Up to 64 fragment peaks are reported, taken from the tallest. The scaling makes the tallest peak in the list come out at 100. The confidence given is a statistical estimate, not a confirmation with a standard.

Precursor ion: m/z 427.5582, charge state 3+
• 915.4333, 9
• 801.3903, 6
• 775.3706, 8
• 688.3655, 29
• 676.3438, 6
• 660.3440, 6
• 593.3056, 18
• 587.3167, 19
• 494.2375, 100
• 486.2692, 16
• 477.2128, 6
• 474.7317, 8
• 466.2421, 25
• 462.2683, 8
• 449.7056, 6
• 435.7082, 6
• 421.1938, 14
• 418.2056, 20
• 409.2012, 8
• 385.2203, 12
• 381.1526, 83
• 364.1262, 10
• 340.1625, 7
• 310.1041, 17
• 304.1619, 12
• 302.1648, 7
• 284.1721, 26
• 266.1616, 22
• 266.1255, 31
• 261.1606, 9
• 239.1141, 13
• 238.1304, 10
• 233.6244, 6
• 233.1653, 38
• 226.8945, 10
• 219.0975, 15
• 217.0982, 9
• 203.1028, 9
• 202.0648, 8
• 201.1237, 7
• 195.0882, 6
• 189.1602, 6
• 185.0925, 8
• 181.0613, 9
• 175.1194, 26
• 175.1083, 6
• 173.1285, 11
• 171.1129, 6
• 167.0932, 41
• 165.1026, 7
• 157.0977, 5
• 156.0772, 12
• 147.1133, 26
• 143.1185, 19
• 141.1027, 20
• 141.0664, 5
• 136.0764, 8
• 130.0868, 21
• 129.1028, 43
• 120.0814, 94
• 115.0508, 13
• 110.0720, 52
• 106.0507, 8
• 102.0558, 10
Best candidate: (cam)-HADIVTTTTHK, probability 70%; H(cam)ADIVTTTTHK, probability 20%
The site of the modification is ambiguous.
Source protein: Serine hydroxymethyltransferase, mitochondrial (SHMT2, P34897)
Protein positions: 270-280
Precursor neutral mass: 1279.653 Da
Fragment assignments (top candidate):
• 915.4333, 9 ?
• 801.3903, 6 ?
• 775.3706, 8 ?
• 688.3655, 29 y6
• 676.3438, 6 b6-H2O
• 660.3440, 6 ?
• 593.3056, 18 b5
• 587.3167, 19 y5
• 494.2375, 100 b4
• 486.2692, 16 y4
• 477.2128, 6 ?
• 474.7317, 8 ?
• 466.2421, 25 a4
• 462.2683, 8 ?
• 449.7056, 6 ?
• 435.7082, 6 ?
• 421.1938, 14 ?
• 418.2056, 20 ?
• 409.2012, 8 ?
• 385.2203, 12 y3
• 381.1526, 83 b3
• 364.1262, 10 ?
• 340.1625, 7 internal TTH
• 310.1041, 17 ?
• 304.1619, 12 ?
• 302.1648, 7 ?
• 284.1721, 26 y2
• 266.1616, 22 y2-H2O
• 266.1255, 31 b2
• 261.1606, 9 ?
• 239.1141, 13 internal TH
• 238.1304, 10 a2
• 233.6244, 6 ?
• 233.1653, 38 ?
• 226.8945, 10 ?
• 219.0975, 15 ?
• 217.0982, 9 ?
• 203.1028, 9 internal TT
• 202.0648, 8 ?
• 201.1237, 7 internal VT
• 195.0882, 6 b1
• 189.1602, 6 ?
• 185.0925, 8 internal TT-H2O
• 181.0613, 9 ?
• 175.1194, 26 ?
• 175.1083, 6 internal TT-CO
• 173.1285, 11 internal VT-CO
• 171.1129, 6 ?
• 167.0932, 41 a1
• 165.1026, 7 ?
• 157.0977, 5 ?
• 156.0772, 12 ?
• 147.1133, 26 y1
• 143.1185, 19 ?
• 141.1027, 20 ?
• 141.0664, 5 ?
• 136.0764, 8 ?
• 130.0868, 21 y1-NH3
• 129.1028, 43 y1-H2O
• 120.0814, 94 ?
• 115.0508, 13 ?
• 110.0720, 52 imm. H
• 106.0507, 8 ?
• 102.0558, 10 ?

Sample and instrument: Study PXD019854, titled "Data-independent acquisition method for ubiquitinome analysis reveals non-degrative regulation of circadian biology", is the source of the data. The sample material stems from Homo sapiens. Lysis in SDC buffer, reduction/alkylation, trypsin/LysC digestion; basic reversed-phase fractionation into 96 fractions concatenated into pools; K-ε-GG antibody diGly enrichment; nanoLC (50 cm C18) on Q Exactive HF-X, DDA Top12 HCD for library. Sample conditions: strain: U2OS; material: cells; treatment: MG132 (proteasome inhibitor); dose: 10 µM; time: 4 h; medium: DMEM with 10% fetal bovine serum; extract: diGly (K-ε-GG) antibody enrichment; fraction: pool P1. Digestion was done with trypsin. Note that fragmentation was by HCD.